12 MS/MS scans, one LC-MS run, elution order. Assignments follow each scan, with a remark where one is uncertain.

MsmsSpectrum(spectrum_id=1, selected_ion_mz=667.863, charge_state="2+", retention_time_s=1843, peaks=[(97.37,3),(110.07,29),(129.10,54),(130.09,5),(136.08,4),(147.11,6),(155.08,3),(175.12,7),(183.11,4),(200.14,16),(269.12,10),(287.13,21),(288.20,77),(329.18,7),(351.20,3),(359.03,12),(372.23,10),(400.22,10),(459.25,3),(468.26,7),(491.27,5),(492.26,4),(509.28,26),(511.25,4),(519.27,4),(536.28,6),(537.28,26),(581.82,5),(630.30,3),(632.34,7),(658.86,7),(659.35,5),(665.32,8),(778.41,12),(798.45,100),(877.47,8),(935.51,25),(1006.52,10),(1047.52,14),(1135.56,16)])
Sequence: ATNLHPLQGDIR
Certainty: high
Runners-up: none
Calculated monoisotopic mass: 1333.7102 Da
Intensity explained: 69%
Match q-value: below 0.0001
Source protein: 5-dehydro-2-deoxygluconokinase (Pden_1676, A1B2M9)
Fragment assignments: y7 = 798.45, y2 = 288.20, immonium H = 110.07, a5 = 509.28, b5 = 537.28, y8 = 935.51, b3 = 287.13, b10 = 1047.52, b4 = 400.22, b3-H2O = 269.12, a4 = 372.23, y8++ = 468.26, precursor-H2O++ = 658.86, y11++ = 632.34, y1 = 175.12, precursor-NH3++ = 659.35, y10++ = 581.82, PLQGD internal = 511.25, b5-H2O = 519.27, y8-H2O++ = 459.25, b2-H2O = 155.08, y6++ = 351.20
Apparently also in the isolation window: AKEEVLEANGFK (2+), giving y1 = 147.11, b2 = 200.14, b3 = 329.18, y5 = 536.28, y6 = 665.32, y7 = 778.41, y8 = 877.47, y9 = 1006.52, y10 = 1135.56

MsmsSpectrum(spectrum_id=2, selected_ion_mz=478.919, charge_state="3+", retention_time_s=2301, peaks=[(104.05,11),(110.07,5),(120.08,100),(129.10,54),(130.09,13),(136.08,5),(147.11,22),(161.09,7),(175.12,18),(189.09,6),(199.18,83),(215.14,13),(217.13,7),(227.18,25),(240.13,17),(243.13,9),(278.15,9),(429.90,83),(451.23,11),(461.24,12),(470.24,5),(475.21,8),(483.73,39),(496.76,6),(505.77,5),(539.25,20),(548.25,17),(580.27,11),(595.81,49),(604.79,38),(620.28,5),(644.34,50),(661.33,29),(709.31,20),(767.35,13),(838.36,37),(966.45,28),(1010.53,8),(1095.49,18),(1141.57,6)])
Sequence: ILIEKEEEFER
Certainty: high
Runners-up: none
Calculated monoisotopic mass: 1433.7402 Da
Intensity explained: 57%
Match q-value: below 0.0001
Source protein: ATP-dependent zinc metalloprotease FtsH (ftsH, A1AZV8)
Fragment assignments: immonium F = 120.08, a2 = 199.18, y7++ = 483.73, y9++ = 604.79, y6 = 838.36, y10++ = 661.33, y7 = 966.45, b2 = 227.18, y8-H2O++ = 539.25, y5 = 709.31, y1 = 175.12, y8 = 1095.49, y8++ = 548.25, IE-CO internal = 215.14, y3 = 451.23, y4 = 580.27, IE internal = 243.13, y7-NH3++ = 475.21

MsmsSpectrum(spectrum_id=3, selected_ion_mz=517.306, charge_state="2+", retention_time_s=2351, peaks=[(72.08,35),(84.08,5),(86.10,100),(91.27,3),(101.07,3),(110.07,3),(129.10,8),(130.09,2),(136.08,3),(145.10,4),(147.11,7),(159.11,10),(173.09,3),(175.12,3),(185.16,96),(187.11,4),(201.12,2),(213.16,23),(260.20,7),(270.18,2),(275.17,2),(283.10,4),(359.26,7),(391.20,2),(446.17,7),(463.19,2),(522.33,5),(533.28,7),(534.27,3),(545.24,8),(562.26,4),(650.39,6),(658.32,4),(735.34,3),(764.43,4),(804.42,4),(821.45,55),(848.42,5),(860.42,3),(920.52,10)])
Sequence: LVGNGAYVLK
Certainty: high
Runners-up: none
Calculated monoisotopic mass: 1032.5968 Da
Intensity explained: 82%
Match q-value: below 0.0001
Fragment assignments: immonium L/I = 86.10, a2 = 185.16, y8 = 821.45, immonium V = 72.08, b2 = 213.16, y9 = 920.52, y1-H2O = 129.10, y2 = 260.20, y1 = 147.11, y3 = 359.26, y6 = 650.39, y4 = 522.33, immonium K-NH3 = 84.08, y7 = 764.43, y8-NH3 = 804.42, b7-NH3 = 658.32, immonium Y = 136.08, y1-NH3 = 130.09, GAYV internal = 391.20, b3 = 270.18

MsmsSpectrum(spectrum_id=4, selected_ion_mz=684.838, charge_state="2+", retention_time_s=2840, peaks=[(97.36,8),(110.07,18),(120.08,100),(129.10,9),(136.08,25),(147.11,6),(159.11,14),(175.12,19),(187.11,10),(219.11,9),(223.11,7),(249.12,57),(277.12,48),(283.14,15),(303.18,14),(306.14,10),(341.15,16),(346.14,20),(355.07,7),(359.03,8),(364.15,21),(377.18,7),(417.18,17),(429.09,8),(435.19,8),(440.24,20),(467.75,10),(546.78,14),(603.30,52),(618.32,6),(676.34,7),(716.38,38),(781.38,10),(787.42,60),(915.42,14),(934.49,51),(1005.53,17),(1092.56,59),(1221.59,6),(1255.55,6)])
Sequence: FESAFAIYHQR
Certainty: high
Runners-up: none
Calculated monoisotopic mass: 1367.6622 Da
Intensity explained: 82%
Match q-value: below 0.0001
Source protein: Glutamate synthase [NADPH] large chain (Pden_0488, A1AZA6)
Fragment assignments: immonium F = 120.08, y6 = 787.42, y9 = 1092.56, a2 = 249.12, y4 = 603.30, y7 = 934.49, b2 = 277.12, y5 = 716.38, immonium Y = 136.08, b3 = 364.15, y3 = 440.24, b3-H2O = 346.14, y1 = 175.12, immonium H = 110.07, b4-H2O = 417.18, y8 = 1005.53, y9++ = 546.78, y2 = 303.18, y7++ = 467.75, SAF internal = 306.14, AF internal = 219.11, b4 = 435.19, SAFA internal = 377.18

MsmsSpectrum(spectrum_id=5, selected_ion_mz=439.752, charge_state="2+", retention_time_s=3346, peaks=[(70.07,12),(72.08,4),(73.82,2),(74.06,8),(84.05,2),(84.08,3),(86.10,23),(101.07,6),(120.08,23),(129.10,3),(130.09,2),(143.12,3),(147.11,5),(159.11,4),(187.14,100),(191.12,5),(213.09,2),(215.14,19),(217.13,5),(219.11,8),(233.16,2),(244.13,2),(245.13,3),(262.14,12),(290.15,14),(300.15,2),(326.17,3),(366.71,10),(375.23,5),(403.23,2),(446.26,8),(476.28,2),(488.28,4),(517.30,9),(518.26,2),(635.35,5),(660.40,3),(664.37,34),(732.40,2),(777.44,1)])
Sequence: TLFAALDK
Certainty: high
Runners-up: none
Calculated monoisotopic mass: 877.4909 Da
Intensity explained: 70%
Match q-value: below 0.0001
Source protein: Glycine--tRNA ligase beta subunit (glyS, A1AZF8)
Fragment assignments: a2 = 187.14, y6 = 664.37, immonium F = 120.08, immonium L/I = 86.10, b2 = 215.14, y2 = 262.14, y5 = 517.30, y4 = 446.26, a1 = 74.06, y1 = 147.11, y1-H2O = 129.10, immonium K-NH3 = 84.08, ALD internal = 300.15, y2-H2O = 244.13, y1-NH3 = 130.09, y7 = 777.44
Apparently also in the isolation window: AFALSLTR (2+), giving b2 = 219.11, b3 = 290.15, b4 = 403.23, y4 = 476.28, y6 = 660.40

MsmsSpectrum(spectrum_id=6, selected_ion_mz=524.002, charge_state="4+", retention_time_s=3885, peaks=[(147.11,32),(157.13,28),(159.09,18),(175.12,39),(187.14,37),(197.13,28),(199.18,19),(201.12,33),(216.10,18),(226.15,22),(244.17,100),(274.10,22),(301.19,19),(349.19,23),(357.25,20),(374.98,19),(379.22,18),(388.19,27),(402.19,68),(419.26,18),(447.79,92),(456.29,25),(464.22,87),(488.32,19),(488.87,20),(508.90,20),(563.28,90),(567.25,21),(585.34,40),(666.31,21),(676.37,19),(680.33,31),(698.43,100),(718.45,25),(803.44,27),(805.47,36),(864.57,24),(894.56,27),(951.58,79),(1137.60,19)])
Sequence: NHVSEIYTASDAEIVDAMK
Certainty: fairly high
Runners-up: none
Calculated monoisotopic mass: 2091.9783 Da
Intensity explained: 23%
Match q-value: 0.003
Source protein: beta-hydroxyaspartate dehydratase (bhcB, A1B8Z2)
Fragment assignments: y5 = 563.28, y4 = 464.22, y1 = 147.11, b6 = 680.33, y3 = 349.19, ASD internal = 274.10, b5 = 567.25, y6 = 676.37

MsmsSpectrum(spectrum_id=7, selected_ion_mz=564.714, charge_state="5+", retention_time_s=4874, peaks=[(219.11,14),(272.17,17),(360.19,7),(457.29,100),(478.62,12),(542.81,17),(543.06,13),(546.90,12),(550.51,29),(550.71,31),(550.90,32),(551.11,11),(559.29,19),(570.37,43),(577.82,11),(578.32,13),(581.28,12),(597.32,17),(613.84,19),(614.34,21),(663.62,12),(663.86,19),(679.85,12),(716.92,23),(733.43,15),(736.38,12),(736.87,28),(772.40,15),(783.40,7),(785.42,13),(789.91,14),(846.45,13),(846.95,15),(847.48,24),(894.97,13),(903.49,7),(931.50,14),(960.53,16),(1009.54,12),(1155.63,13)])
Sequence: APGAFAHPTVTTVHPYVLLNYLGKPR
Certainty: low
Runners-up: none
Fragment assignments: y4 = 457.29, y5 = 570.37, y25^5 isotope = 550.71, y25^5 = 550.51, y7 = 847.48, y12++ = 716.92, y2 = 272.17, y6 = 733.43, b10-H2O = 931.50, PGAFAH internal = 581.28, PYV internal = 360.19

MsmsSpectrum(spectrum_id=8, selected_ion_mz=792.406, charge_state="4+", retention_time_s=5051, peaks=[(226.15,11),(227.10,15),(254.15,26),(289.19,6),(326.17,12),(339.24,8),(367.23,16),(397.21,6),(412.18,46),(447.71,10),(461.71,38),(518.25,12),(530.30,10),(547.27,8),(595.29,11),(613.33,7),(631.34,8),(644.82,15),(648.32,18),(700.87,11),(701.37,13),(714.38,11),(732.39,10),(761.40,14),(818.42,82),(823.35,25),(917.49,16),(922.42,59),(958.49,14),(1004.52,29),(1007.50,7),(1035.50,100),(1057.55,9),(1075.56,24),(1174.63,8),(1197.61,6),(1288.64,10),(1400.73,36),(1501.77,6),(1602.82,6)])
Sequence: HGHVNYDVIPGVIYTTPEVASVGLTEEAAK
Certainty: high
Runners-up: none
Calculated monoisotopic mass: 3165.5982 Da
Intensity explained: 90%
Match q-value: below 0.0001
Source protein: Dihydrolipoyl dehydrogenase (Pden_0551, A1AZG9)
Fragment assignments: b9 = 1035.50, y8 = 818.42, b8 = 922.42, b7++ = 412.18, b8++ = 461.71, y14 = 1400.73, y10 = 1004.52, PGV internal = 254.15, b7 = 823.35, y11 = 1075.56, y6 = 648.32, y9 = 917.49, VIPG internal = 367.23, PE internal = 227.10, b12++ = 644.82, y7 = 761.40, b13++ = 701.37, b9++ = 518.25, PEV internal = 326.17, y14++ = 700.87, b11++ = 595.29, PGVIY internal = 530.30, b12 = 1288.64, y11-H2O = 1057.55, y5 = 547.27, y12 = 1174.63, PGVIYT internal = 631.34, b29+++ = 1007.50, PEVA internal = 397.21, y15 = 1501.77, y16 = 1602.82, y3 = 289.19

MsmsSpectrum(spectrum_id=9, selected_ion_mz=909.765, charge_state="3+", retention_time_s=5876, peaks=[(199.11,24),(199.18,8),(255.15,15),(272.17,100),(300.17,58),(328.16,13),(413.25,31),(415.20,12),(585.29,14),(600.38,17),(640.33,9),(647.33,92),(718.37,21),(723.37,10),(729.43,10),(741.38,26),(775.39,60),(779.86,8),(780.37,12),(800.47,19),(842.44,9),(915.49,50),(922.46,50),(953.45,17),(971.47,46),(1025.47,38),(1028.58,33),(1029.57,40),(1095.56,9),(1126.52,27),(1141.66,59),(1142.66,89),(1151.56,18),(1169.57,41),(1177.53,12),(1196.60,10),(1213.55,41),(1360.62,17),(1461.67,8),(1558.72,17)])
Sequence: TPGTEVGVTEPTPTFSTCFGAPFMPR
Certainty: fairly high
Runners-up: none
Source protein: Phosphoenolpyruvate carboxykinase (ATP) (pckA, A1B5Z2)
Fragment assignments: y2 = 272.17, y5 = 647.33, y7 = 775.39, y8 = 922.46, b10 = 971.47, y11 = 1213.55, b12 = 1169.57, y9 = 1025.47, y10 = 1126.52, b8 = 741.38, b2 = 199.11, y6 = 718.37, b12-H2O = 1151.56, y12 = 1360.62, b10-H2O = 953.45, y14 = 1558.72, y2-NH3 = 255.15, b6 = 585.29, y14++ isotope = 780.37, b8-H2O = 723.37, y13 = 1461.67, y14++ = 779.86

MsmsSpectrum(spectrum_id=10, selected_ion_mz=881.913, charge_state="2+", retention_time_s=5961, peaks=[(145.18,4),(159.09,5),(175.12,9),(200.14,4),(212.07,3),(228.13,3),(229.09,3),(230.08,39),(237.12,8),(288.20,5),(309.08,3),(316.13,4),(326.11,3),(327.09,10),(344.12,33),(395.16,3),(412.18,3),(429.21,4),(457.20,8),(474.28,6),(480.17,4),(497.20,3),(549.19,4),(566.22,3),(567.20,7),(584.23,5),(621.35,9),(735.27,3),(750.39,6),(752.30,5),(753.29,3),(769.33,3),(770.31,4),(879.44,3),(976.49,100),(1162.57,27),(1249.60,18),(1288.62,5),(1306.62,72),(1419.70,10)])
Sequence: DNNLGSWPEEFWLR
Certainty: high
Runners-up: none
Calculated monoisotopic mass: 1761.8111 Da
Intensity explained: 89%
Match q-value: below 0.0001
Source protein: Glycoside hydrolase, family 25 (Pden_2185, A1B433)
Fragment assignments: y7 = 976.49, y10 = 1306.62, b2 = 230.08, b3 = 344.12, y8 = 1162.57, y9 = 1249.60, y11 = 1419.70, b3-NH3 = 327.09, y4 = 621.35, y1 = 175.12, b4 = 457.20, y3 = 474.28, y5 = 750.39, y2 = 288.20, y10-H2O = 1288.62, immonium W = 159.09, b6-NH3 = 584.23, NL-CO internal = 200.14, a3 = 316.13, a4 = 429.21, b7-NH3 = 770.31, b3-H2O = 326.11, b2-H2O = 212.07, b5-NH3 = 497.20, y6 = 879.44, NL internal = 228.13, b7-H2O = 769.33, NN internal = 229.09

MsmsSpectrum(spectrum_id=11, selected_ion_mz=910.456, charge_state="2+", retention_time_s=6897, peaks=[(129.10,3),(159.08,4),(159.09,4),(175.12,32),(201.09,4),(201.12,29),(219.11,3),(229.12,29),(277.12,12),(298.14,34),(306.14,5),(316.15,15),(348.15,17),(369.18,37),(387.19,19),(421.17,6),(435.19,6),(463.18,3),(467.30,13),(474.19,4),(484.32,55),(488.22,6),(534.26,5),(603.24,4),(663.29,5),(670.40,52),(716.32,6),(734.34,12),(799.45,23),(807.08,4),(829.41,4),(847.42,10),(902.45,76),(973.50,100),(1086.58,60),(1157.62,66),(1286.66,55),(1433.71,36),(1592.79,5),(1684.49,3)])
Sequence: DLSAFEALACEWPLVR
Certainty: fairly high
Runners-up: none
Source protein: Transcriptional regulator, AsnC family (Pden_2209, A1B457)
Fragment assignments: y8 = 973.50, y7 = 902.45, y10 = 1157.62, y9 = 1086.58, y11 = 1286.66, y4 = 484.32, y5 = 670.40, b4-H2O = 369.18, y12 = 1433.71, b3-H2O = 298.14, y1 = 175.12, a2 = 201.12, b2 = 229.12, y6 = 799.45, b4 = 387.19, AFE internal = 348.15, b3 = 316.15, y4-NH3 = 467.30, b7 = 734.34, FE internal = 277.12, b8 = 847.42, b7-H2O = 716.32, SAFE internal = 435.19, b5 = 534.26, b6 = 663.29, SAF internal = 306.14, immonium W = 159.09, SA internal = 159.08, EA internal = 201.09, b8-H2O = 829.41, AF internal = 219.11

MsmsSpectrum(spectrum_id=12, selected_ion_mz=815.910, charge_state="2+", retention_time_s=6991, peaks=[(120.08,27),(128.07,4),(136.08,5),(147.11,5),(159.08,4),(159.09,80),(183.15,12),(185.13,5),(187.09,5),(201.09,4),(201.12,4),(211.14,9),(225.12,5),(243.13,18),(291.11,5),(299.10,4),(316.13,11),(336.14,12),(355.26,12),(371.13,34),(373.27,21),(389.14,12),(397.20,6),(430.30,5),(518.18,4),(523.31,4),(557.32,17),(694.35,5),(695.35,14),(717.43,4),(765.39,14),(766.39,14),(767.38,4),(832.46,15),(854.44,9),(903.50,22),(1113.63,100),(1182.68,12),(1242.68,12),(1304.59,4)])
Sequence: DSWEPLADCLAGLLK
Certainty: fairly high
Runners-up: none
Source protein: Transcriptional regulator, LacI family (Pden_2621, A1B5B4)
Fragment assignments: y11 = 1113.63, immonium W = 159.09, b3-H2O = 371.13, y9 = 903.50, y11++ = 557.32, y8 = 832.46, b3 = 389.14, y12 = 1242.68, PL-CO internal = 183.15, WE internal = 316.13, PL internal = 211.14, PLAD internal = 397.20, y4 = 430.30, y1 = 147.11, LA internal = 185.13, y7 = 717.43, b4 = 518.18

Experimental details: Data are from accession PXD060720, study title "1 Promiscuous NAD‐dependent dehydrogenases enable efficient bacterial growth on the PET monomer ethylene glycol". Organism of origin: Paracoccus denitrificans SD1. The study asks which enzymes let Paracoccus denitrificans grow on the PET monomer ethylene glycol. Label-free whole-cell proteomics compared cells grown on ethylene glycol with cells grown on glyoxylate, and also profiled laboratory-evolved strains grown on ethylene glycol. Proteins were proteolysed with trypsin. The spectra come from Orbitrap Exploris 480, and fragmentation was by HCD.